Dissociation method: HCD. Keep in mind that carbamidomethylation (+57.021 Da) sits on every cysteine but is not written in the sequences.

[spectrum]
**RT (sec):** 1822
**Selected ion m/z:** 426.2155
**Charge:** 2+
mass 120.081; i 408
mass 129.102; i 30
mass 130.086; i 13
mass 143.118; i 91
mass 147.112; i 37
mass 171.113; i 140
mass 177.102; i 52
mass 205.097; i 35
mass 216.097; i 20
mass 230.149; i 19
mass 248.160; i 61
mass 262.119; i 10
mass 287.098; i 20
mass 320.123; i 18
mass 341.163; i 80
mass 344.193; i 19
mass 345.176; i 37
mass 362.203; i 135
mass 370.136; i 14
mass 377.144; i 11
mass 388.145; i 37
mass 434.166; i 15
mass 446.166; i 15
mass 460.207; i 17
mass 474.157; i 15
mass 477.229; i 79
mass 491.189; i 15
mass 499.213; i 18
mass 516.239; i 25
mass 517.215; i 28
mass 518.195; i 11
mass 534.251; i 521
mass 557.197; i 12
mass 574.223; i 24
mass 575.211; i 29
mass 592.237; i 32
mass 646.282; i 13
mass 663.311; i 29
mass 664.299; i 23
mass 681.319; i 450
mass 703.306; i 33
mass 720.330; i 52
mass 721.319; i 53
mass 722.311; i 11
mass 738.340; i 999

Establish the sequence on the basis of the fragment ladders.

With m/z 426.2155 and charge 2+, the precursor has a neutral mass of 850.416 Da.

y ions: C-terminus first, starting mass water plus a proton (19.018):
y1 147.112: +128.094 = K
y2 248.160: +101.048 = T
y3 362.203: +114.043 = N
y4 477.229: +115.026 = D
y5 534.251: +57.022 = G
y6 681.319: +147.068 = F
y7 738.340: +57.021 = G
Step from the final y ion to the whole peptide (MH+): 113.08 = L/I

Assigned peptide LGFGDNTK, theoretical mass 850.418 Da. These steps cannot tell L from I.

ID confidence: 0.99
Peak assignments: 147.112 y1 | 248.160 y2 | 362.203 y3 | 477.229 y4 | 534.251 y5 | 681.319 y6 | 341.163 y6++ | 738.340 y7 | 171.113 b2 | 129.102 y1-H2O | 130.086 y1-NH3 | 230.149 y2-H2O | 344.193 y3-H2O | 345.176 y3-NH3 | 460.207 y4-NH3 | 516.239 y5-H2O | 663.311 y6-H2O | 664.299 y6-NH3 | 720.330 y7-H2O | 721.319 y7-NH3 | 143.118 a2 | 177.102 internal GF-CO | 205.097 internal GF | 216.097 internal NT | 262.119 internal GFG | 287.098 internal GDN | 320.123 internal FGD | 377.144 internal GFGD | 388.145 internal GDNT | 434.166 internal FGDN | 120.081 immonium F